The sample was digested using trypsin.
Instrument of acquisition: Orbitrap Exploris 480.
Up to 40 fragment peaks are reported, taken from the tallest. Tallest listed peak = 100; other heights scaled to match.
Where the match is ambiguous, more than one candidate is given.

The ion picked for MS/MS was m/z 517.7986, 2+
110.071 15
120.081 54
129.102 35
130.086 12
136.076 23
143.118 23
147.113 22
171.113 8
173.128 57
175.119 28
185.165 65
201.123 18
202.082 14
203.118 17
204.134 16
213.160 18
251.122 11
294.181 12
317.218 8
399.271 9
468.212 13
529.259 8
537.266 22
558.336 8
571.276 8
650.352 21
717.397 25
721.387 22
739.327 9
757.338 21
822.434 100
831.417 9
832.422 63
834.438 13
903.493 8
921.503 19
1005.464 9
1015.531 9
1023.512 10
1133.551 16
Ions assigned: 822.434 y7+, 185.165 a2+, 173.128 int VT-CO, 120.081 imm. F, 129.102 y1-H2O+, 721.387 y6+, 537.266 y4+, 147.113 y1+, 650.352 y5+, 921.503 y8+, 213.160 b2+, 201.123 int VT, 294.181 y2+, 130.086 y1-NH3+, 903.493 y8-H2O+
Shortlist:
1) IVTAINEFK: 0.99
Modified residues: none
Chemical formula: C48H79N11O14
Calculated monoisotopic mass: 1033.5808 Da
Mass error: +1.8 ppm
Explained intensity: 55%
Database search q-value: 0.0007